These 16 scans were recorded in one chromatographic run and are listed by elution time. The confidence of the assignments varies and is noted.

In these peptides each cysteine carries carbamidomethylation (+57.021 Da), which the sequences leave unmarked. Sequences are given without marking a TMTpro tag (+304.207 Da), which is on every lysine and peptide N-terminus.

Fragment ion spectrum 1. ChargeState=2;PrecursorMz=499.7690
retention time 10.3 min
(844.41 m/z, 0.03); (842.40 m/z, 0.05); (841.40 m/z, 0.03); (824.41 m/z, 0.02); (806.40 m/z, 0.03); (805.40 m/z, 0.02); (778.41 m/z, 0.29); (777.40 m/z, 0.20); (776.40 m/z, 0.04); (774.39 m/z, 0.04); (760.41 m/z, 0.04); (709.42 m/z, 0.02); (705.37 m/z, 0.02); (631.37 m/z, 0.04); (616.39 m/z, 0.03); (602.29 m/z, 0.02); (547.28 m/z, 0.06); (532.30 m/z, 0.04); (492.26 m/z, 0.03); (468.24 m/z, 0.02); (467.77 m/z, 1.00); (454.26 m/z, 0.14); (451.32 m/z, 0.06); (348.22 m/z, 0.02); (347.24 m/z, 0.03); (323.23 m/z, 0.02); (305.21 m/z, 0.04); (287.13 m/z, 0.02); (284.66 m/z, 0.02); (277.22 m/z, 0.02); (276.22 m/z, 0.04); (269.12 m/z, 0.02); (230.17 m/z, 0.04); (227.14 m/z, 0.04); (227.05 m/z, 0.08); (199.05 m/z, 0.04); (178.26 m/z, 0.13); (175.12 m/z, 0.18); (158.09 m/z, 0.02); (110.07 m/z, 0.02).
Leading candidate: unidentified

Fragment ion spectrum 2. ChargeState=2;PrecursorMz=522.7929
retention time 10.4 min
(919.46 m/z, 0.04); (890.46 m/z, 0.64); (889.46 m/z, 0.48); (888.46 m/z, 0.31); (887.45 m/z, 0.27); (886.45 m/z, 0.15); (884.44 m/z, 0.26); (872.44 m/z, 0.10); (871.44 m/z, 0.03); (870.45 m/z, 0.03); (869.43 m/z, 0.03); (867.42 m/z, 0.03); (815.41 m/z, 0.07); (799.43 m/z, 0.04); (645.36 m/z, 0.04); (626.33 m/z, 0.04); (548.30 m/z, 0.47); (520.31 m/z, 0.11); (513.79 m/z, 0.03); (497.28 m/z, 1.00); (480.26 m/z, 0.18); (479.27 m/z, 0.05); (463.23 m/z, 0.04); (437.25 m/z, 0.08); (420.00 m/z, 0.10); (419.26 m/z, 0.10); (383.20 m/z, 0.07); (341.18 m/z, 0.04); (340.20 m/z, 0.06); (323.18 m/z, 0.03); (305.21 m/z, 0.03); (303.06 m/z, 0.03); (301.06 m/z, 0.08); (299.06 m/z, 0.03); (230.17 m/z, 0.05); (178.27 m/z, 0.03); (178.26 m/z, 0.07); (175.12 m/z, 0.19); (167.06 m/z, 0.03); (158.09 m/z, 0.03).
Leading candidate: no peptide assigned

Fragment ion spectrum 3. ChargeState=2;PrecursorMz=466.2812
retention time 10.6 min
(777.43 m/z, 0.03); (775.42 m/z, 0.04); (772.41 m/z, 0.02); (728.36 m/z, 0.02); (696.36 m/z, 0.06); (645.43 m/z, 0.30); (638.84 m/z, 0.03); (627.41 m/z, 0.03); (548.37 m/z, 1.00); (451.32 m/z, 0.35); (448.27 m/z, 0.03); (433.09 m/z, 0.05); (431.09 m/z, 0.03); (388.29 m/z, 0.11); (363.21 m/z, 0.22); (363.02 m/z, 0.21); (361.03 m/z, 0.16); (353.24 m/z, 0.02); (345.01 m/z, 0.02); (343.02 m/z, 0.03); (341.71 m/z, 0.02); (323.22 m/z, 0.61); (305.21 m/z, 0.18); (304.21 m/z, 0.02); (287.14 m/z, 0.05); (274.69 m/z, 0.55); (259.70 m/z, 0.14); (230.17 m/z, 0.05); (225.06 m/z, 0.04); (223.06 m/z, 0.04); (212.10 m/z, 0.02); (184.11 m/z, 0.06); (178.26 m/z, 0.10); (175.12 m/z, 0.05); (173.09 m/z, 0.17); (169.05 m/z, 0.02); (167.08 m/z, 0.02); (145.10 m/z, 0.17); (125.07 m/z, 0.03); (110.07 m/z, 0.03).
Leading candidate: none found

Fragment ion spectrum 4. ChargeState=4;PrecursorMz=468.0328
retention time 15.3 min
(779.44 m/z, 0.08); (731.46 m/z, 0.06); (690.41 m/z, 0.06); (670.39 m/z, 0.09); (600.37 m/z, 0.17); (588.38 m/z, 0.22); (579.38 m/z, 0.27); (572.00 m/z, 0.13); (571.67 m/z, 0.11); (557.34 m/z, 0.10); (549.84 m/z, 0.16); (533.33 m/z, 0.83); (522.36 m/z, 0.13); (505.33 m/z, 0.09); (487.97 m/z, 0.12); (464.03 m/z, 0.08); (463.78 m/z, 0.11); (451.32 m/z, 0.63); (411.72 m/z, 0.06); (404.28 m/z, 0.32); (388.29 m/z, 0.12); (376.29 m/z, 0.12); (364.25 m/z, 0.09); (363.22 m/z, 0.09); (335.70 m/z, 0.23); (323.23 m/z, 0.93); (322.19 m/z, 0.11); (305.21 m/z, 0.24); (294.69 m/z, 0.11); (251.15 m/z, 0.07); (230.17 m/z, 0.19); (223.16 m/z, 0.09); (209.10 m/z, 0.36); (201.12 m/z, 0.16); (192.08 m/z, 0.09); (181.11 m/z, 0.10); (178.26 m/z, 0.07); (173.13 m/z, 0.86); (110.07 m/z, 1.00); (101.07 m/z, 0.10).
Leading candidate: unidentified

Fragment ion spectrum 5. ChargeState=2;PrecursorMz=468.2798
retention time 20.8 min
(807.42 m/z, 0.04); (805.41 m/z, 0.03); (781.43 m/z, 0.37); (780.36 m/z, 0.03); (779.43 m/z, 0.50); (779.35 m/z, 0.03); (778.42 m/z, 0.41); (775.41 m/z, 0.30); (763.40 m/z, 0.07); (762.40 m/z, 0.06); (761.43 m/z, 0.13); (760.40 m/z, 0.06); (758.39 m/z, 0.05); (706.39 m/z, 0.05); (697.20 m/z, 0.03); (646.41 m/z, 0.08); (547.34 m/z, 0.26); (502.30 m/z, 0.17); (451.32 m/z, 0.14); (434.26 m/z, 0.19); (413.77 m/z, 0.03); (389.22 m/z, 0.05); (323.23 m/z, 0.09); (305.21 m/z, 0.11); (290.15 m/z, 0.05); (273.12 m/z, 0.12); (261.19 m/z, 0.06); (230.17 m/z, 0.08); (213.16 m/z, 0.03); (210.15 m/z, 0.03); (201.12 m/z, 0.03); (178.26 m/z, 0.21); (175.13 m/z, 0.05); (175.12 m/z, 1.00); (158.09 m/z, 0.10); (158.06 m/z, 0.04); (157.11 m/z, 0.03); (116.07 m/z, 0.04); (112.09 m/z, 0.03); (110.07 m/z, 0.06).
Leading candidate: no confident match

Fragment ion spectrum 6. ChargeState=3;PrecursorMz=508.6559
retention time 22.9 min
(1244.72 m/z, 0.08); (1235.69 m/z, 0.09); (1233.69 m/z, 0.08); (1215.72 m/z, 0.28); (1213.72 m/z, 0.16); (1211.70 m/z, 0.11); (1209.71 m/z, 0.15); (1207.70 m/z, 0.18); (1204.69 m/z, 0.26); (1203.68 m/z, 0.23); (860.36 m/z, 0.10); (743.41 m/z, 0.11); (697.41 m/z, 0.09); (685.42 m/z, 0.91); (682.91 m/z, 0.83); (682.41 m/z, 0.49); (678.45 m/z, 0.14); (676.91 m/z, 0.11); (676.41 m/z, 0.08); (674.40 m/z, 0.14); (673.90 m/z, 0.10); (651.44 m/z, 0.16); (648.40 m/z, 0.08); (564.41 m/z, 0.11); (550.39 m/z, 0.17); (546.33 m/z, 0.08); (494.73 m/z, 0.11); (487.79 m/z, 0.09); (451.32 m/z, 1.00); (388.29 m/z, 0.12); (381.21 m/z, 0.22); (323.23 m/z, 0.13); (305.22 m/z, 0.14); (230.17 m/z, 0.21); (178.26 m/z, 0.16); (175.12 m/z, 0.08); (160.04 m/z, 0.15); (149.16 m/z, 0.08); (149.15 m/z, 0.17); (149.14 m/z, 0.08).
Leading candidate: GRQNLTVK
Probability correct: 0.60
Assigned peaks: 305.22 is whole tag | 451.32 is y1 | 487.79 is b6^2+ | 550.39 is y2 | 651.44 is y3 | 743.41 is b4-NH3

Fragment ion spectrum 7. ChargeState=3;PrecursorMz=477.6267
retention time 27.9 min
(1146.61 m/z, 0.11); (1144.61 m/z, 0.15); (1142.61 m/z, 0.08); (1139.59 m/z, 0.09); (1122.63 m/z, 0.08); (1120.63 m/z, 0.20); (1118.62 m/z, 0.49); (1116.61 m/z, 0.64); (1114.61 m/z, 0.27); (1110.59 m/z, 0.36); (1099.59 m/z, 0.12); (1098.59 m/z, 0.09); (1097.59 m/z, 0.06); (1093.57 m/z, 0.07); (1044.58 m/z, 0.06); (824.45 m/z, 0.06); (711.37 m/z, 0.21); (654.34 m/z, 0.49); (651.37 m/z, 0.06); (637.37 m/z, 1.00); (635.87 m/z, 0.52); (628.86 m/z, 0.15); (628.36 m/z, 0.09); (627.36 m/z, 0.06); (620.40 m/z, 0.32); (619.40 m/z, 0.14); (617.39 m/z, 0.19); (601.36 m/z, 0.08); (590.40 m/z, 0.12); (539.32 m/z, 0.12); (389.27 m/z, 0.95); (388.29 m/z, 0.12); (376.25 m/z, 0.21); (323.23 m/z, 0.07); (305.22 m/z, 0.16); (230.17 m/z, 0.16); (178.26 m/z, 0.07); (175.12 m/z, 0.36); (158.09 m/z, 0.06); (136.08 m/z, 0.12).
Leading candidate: AYTPSKR
Probability correct: 0.65
Assigned peaks: 136.08 is imm(Y) | 158.09 is y1-NH3 | 175.12 is y1 | 305.22 is whole tag | 376.25 is b1 | 539.32 is b2 | 590.40 is y2-NH3 | 824.45 is b5

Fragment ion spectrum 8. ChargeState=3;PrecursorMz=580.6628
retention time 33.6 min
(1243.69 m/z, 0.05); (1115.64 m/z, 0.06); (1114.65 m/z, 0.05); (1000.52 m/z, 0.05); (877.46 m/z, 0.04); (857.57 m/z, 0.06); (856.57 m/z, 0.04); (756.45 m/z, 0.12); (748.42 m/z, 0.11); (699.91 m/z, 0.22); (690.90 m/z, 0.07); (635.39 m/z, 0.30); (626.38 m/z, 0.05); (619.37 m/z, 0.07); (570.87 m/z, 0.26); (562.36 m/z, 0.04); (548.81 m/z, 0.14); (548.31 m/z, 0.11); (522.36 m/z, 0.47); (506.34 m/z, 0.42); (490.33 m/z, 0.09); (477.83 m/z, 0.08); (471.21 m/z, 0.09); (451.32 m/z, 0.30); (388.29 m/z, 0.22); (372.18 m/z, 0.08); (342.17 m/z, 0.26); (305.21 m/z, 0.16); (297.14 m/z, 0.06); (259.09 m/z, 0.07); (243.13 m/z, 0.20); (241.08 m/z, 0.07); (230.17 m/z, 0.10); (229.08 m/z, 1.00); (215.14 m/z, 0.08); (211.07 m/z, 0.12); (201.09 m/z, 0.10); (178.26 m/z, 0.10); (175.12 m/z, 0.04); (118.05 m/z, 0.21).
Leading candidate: no peptide assigned

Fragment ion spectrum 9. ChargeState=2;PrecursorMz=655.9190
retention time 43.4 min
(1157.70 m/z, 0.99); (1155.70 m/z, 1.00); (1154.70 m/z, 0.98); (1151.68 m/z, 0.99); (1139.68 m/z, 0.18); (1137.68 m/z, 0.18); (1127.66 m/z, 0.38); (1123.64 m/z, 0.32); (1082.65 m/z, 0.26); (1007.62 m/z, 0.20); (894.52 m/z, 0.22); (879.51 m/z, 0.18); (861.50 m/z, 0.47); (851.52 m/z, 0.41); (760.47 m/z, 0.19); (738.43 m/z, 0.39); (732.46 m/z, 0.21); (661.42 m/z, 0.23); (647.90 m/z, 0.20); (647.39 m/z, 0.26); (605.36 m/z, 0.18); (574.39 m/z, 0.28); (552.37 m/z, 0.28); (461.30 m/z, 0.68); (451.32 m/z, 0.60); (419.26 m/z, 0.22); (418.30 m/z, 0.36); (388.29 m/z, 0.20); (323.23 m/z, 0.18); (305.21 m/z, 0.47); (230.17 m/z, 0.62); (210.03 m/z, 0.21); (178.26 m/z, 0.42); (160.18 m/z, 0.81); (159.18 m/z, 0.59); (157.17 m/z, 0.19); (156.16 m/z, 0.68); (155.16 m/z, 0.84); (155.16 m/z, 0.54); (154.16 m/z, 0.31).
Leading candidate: no peptide assigned

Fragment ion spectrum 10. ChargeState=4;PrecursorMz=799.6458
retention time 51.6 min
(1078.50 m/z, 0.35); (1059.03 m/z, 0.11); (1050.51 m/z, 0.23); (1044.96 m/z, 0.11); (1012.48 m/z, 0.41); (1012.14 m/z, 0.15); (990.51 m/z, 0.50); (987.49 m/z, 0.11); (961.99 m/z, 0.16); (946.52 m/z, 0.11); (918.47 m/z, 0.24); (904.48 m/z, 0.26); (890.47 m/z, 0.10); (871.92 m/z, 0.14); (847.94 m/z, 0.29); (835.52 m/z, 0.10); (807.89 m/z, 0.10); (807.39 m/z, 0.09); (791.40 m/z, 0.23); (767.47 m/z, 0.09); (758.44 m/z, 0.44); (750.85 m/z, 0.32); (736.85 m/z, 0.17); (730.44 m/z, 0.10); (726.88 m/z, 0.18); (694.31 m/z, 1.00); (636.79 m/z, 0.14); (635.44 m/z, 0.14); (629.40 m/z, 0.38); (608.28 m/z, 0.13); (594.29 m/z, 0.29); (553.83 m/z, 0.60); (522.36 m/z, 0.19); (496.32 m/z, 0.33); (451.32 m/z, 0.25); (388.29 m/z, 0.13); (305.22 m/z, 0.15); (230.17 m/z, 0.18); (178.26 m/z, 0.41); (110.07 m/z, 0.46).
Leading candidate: unidentified

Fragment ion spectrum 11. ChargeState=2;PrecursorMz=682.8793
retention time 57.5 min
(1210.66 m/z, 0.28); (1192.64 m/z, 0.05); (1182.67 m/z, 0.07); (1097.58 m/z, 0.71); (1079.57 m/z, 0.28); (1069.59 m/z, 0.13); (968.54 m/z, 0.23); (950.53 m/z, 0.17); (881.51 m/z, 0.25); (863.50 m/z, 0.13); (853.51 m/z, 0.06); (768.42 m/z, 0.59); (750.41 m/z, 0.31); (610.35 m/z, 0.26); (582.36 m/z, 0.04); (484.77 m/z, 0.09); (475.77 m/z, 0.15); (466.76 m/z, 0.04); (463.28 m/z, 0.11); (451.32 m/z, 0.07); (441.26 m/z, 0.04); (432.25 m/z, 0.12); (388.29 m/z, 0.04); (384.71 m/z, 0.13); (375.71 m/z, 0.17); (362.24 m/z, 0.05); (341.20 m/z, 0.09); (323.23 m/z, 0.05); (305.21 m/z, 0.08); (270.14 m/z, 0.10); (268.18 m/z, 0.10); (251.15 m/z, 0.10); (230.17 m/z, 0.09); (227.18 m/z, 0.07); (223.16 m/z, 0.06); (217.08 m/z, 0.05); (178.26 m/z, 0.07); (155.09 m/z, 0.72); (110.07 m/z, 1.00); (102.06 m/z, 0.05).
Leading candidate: GTFPEPSGLR
Probability correct: 0.60
Assigned peaks: 102.06 is imm(E) | 305.21 is whole tag | 362.24 is b1 | 432.25 is y4 | 463.28 is b2 | 582.36 is a3 | 610.35 is b3

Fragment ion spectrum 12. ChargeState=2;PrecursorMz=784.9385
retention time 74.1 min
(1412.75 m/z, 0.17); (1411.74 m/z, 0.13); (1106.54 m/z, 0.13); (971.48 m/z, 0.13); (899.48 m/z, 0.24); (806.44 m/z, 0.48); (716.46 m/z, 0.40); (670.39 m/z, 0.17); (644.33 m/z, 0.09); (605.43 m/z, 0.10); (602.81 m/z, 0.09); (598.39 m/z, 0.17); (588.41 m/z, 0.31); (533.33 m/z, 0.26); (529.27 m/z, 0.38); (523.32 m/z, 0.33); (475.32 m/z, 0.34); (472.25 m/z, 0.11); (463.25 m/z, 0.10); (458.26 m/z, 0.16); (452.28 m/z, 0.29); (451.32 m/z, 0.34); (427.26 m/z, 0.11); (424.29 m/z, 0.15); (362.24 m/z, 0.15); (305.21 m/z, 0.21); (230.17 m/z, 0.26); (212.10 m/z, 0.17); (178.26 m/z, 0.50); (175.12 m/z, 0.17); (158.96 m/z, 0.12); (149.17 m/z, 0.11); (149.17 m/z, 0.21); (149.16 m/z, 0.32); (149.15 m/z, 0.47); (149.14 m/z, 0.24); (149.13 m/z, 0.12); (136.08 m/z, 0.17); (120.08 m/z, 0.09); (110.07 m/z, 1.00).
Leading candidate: FADTMTFK
Probability correct: 0.60
Assigned peaks: 120.08 is imm(F) | 305.21 is whole tag | 424.29 is a1 | 451.32 is y1 | 452.28 is b1 | 523.32 is b2 | 598.39 is y2 | 971.48 is b6

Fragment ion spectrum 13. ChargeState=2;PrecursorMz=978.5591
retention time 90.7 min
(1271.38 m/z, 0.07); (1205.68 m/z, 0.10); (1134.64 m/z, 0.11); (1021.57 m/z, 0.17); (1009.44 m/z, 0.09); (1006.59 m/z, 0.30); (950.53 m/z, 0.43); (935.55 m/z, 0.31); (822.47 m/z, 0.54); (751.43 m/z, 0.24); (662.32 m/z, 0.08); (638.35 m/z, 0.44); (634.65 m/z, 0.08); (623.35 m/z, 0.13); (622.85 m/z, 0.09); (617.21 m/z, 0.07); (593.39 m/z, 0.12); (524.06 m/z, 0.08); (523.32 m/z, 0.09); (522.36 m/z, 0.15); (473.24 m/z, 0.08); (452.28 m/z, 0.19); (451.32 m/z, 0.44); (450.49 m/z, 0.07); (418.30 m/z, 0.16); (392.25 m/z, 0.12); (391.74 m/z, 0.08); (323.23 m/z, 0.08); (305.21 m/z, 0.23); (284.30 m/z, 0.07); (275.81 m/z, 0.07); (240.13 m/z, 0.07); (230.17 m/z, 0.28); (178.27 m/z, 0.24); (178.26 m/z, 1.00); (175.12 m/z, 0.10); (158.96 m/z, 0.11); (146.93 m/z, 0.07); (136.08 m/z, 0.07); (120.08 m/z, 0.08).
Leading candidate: FDVALRAGAAPTLGHR
Probability correct: 0.35
Assigned peaks: 120.08 is imm(F) | 175.12 is y1 | 240.13 is internal-AAP | 305.21 is whole tag | 452.28 is b1 | 751.43 is y7 | 822.47 is y8 | 950.53 is y10 | 1006.59 is b6 | 1134.64 is b8 | 1205.68 is b9

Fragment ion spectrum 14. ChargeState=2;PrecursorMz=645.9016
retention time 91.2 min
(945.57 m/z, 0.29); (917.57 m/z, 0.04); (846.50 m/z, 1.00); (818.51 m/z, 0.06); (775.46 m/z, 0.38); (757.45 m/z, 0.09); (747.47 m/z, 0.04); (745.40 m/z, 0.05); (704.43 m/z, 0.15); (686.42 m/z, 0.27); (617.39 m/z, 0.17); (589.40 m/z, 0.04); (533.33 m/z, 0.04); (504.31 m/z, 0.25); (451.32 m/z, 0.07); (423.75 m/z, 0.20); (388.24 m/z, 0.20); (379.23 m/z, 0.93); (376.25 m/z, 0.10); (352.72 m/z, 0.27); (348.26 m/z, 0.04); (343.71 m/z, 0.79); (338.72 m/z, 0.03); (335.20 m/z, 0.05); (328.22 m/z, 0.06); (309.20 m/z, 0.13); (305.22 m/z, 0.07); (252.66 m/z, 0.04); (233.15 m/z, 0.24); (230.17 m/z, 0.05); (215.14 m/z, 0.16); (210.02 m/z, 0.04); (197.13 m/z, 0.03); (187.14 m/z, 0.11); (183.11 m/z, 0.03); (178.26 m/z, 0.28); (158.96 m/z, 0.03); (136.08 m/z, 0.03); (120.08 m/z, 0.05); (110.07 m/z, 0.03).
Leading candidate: no reliable match

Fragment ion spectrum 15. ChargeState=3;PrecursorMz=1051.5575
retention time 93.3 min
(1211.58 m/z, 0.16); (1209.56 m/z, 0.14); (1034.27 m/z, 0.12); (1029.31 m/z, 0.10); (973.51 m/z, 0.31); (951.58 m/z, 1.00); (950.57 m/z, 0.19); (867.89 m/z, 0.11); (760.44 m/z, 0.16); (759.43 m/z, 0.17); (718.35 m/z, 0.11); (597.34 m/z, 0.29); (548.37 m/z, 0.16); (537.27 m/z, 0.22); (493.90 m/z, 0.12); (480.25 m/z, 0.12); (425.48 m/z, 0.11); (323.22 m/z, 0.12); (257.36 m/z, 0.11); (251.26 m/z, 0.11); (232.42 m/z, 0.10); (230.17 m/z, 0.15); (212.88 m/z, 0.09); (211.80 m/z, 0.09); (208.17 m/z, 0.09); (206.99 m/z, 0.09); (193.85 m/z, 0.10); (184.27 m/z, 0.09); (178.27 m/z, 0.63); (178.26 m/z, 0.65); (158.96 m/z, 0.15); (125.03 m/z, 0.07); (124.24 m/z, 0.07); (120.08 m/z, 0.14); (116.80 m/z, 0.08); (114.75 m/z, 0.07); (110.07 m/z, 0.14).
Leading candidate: unassigned

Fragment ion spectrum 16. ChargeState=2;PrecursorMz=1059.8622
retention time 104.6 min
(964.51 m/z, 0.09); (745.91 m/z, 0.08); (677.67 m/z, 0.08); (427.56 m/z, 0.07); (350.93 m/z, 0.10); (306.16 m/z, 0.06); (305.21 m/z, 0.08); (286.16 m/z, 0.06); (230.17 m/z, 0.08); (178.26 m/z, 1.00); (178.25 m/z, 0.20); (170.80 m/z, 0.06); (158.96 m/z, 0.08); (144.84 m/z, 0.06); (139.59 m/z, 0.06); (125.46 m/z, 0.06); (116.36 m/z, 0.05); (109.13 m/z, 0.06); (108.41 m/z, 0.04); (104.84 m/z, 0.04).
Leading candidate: no confident match

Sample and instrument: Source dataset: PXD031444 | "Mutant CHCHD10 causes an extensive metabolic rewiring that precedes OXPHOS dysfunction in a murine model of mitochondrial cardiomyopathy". Sample source (organism): Mus musculus. Protease: trypsin. Instrument: Orbitrap Fusion Lumos, HCD.